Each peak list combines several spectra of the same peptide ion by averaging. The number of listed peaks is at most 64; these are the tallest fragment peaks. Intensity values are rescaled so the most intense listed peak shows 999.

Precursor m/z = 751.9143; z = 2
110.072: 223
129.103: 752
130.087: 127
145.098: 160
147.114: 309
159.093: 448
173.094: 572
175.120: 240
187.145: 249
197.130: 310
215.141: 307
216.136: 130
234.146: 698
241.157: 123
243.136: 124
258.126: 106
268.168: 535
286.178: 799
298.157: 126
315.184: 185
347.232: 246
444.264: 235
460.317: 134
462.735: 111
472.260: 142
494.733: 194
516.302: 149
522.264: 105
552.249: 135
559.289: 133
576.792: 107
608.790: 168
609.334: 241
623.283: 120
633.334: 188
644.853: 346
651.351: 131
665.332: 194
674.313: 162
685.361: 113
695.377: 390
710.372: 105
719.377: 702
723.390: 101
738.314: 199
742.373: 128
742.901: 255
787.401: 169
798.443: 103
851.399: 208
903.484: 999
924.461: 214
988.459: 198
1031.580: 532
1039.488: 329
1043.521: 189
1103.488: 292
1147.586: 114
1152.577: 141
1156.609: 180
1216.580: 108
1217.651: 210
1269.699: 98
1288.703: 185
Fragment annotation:
- 129.103: y1-H2O
- 130.087: y1-NH3
- 145.098: internal TA-CO
- 147.114: y1
- 159.093: immonium W
- 173.094: internal TA
- 187.145: a2
- 197.130: b2-H2O
- 215.141: b2
- 216.136: y2-H2O
- 234.146: y2
- 243.136: internal EL
- 258.126: internal AW
- 268.168: b3-H2O
- 286.178: b3
- 315.184: internal WK
- 347.232: y3
- 444.264: a4
- 460.317: y4
- 472.260: b4
- 522.264: b9(2+)
- 609.334: y10(2+)
- 644.853: y11(2+)
- 695.377: y12(2+)
- 903.484: y8
- 1031.580: y9
- 1043.521: b9
- 1156.609: b10
- 1217.651: y10
- 1269.699: b11
- 1288.703: y11
Ranking:
1) ITAWKGQEELLSK (secure)
Modifications: none
Elemental formula: C68H111N17O21
Calculated monoisotopic mass: 1501.8140 Da
Source protein: L-serine dehydratase TdcG (tdcG, P42630)
Protein positions: 129-141
Protein's organism: Escherichia coli

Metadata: This one is from Escherichia coli. Fragmentation type: HCD.